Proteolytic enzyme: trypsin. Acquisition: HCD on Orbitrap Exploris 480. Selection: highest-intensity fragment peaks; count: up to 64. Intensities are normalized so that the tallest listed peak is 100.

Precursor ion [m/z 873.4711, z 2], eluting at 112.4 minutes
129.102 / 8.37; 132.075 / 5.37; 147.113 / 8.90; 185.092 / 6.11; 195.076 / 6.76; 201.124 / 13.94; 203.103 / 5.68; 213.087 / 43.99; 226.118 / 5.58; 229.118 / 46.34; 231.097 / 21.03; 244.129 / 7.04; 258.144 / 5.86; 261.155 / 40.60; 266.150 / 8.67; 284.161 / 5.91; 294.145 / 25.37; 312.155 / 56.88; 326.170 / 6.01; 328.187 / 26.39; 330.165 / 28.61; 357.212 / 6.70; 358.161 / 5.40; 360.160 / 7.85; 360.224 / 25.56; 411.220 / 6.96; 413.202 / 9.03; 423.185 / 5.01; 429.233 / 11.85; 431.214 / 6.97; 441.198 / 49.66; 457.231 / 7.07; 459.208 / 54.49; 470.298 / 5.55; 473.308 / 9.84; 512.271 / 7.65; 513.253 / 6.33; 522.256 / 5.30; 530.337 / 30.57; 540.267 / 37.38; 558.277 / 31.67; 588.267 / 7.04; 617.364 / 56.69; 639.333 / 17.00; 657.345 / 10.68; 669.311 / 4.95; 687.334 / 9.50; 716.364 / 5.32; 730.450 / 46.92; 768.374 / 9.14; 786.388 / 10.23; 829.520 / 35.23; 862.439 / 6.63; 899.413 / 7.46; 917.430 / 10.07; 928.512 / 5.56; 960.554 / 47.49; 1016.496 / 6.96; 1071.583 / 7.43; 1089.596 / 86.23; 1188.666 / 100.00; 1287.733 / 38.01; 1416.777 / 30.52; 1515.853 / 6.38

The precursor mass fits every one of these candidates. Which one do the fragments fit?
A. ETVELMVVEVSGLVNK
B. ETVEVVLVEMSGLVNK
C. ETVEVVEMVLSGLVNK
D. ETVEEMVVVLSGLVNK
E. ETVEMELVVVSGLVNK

C, i.e. ETVEVVEMVLSGLVNK.

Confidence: confident
Assigned peaks: y1 +K = 147.113, y2 +N = 261.155, y3 +V = 360.224, y4 +L = 473.308, y6 +SG = 617.364, y7 +L = 730.450, y8 +V = 829.520, y9 +M = 960.554, y10 +E = 1089.596, y11 +V = 1188.666, y12 +V = 1287.733, y13 +E = 1416.777, y14 +V = 1515.853, b2 +ET = 231.097, b3 +V = 330.165, b4 +E = 459.208, b5 +V = 558.277, b6 +V = 657.345, b7 +E = 786.388, b8 +M = 917.430, b9 +V = 1016.496, y1-H2O = 129.102, y2-NH3 = 244.129, y10-H2O = 1071.583, b2-H2O = 213.087, b3-H2O = 312.155, b4-H2O = 441.198, b5-H2O = 540.267, b6-H2O = 639.333, b7-H2O = 768.374, b8-H2O = 899.413, a2 = 203.103, a4 = 431.214, internal TV = 201.124, internal VE = 229.118, internal LSG = 258.144, internal VEV = 328.187, internal VLSG = 357.212, internal VEM = 360.160, internal TVEV = 429.233, internal EVVE = 457.231